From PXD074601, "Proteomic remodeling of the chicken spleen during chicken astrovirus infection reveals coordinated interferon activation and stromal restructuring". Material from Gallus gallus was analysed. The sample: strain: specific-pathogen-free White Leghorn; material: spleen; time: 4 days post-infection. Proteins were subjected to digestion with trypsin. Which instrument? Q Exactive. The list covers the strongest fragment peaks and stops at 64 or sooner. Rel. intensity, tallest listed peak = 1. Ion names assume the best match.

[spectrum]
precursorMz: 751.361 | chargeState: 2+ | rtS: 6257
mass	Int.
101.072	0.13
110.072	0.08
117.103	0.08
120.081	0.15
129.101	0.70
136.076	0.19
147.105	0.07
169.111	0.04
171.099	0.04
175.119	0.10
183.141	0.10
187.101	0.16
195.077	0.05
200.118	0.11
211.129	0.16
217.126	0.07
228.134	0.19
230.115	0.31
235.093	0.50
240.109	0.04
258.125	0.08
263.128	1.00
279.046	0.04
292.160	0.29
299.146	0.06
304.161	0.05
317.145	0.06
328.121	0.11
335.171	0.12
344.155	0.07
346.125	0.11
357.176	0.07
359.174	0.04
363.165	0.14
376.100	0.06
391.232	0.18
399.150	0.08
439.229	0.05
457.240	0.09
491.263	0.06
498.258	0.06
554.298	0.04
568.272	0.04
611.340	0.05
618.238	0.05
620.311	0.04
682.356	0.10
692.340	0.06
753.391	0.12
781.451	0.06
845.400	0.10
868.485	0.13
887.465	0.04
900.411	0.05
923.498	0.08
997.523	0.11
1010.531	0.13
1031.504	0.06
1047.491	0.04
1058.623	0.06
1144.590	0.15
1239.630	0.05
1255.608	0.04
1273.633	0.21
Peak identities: {"y3": 391.232, "y4": 554.298, "y6": 682.356, "y7": 753.391, "y9": 923.498, "y10": 1010.531, "y12": 1239.630, "b3-H2O": 346.125, "b6-H2O": 618.238, "a2": 235.093, "int. TQS": 317.145, "int. AGAY": 363.165, "Imm-Q": 101.072, "Imm-F": 120.081, "Imm-Y": 136.076}
Assignment: C(mmts)LTQSGIAGAYKPF, probability 95%
PTMs: methylthio (MMTS) blocking on C1
Molecular formula: C67H104N16O19S2
Bond coverage: 7 of 13
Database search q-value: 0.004
Neutral mass: 1500.707 Da
Order taken from the database: C1-L2, T3-Q4, G6-I7, G9-A10, K12-F14